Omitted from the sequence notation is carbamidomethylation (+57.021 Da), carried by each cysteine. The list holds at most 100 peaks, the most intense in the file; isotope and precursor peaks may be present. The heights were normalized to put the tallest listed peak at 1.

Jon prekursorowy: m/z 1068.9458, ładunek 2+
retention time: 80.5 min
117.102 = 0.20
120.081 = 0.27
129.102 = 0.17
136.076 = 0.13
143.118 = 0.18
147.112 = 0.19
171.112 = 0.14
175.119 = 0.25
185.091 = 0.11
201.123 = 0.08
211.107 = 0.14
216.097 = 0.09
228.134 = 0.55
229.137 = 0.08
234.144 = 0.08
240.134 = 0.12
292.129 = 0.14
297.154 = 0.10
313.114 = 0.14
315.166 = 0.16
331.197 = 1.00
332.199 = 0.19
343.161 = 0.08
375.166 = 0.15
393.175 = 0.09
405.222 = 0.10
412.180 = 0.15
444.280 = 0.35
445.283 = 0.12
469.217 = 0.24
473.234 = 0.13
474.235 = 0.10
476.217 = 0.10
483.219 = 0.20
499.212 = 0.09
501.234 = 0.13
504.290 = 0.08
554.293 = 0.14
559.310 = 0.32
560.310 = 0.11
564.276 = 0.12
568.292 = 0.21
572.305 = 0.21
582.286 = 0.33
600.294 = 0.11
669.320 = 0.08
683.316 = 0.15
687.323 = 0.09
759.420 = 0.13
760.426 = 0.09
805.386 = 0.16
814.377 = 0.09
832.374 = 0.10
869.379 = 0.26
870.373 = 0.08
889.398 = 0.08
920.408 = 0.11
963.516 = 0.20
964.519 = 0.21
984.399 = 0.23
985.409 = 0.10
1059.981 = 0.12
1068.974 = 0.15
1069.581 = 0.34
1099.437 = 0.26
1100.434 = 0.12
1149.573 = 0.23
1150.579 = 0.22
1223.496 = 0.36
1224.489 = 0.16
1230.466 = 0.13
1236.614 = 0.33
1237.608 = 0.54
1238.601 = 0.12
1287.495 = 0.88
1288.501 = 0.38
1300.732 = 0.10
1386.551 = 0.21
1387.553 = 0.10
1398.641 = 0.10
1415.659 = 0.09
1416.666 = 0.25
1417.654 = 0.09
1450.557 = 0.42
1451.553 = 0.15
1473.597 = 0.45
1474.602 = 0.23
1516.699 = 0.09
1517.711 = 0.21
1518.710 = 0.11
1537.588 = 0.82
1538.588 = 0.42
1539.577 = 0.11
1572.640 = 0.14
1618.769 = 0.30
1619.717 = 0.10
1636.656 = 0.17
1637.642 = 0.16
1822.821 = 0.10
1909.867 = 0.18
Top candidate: GIGDGTVSYGMDDGEDVFM[Oxidation]R
Confidence: very strong
Modifications: oxidation on M19
Calculated mass: 2135.8776 Da
Precursor mass error: -0.3 ppm
Intensity explained: 52%
Bond coverage: 15 of 19
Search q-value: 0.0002
Precursor neutral mass: 2135.877 Da
Order not fixed by the main ion series: G1-I2, G5-T6, G14-E15, F18-M19
Peak identities:
imm F 120.081
imm Y 136.076
a2 143.118
b2 171.112
y1 175.119
b3 228.134
b3 isotope 229.137
a4 315.166
b4 343.161
y3-CH4SO 405.222
y3 469.217
a6 473.234
b6-H2O 483.219
b6 501.234
y4-CH4SO 504.290
y4 568.292
a7 572.305
b7-H2O 582.286
b7 600.294
b8-H2O 669.320
y5 683.316
b8 687.323
y7-CH4SO 805.386
b9-H2O 832.374
y7 869.379
b10-H2O 889.398
y8-CH4SO 920.408
y8 984.399
y8 isotope 985.409
y9 1099.437
y9 isotope 1100.434
y11-CH4SO 1223.496
y11-CH4SO isotope 1224.489
y10 1230.466
y11 1287.495
y11 isotope 1288.501
y12-CH4SO 1386.551
y12-CH4SO isotope 1387.553
y12 1450.557
y12 isotope 1451.553
y13-CH4SO 1473.597
y13-CH4SO isotope 1474.602
y13 1537.588
y13 isotope 1538.588
y14 1636.656

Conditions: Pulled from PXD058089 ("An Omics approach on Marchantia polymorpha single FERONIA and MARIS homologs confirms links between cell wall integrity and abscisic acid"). The material is from Marchantia polymorpha. The protein sample was treated with trypsin for digestion. Instrument = Q Exactive Plus; fragmentation = HCD.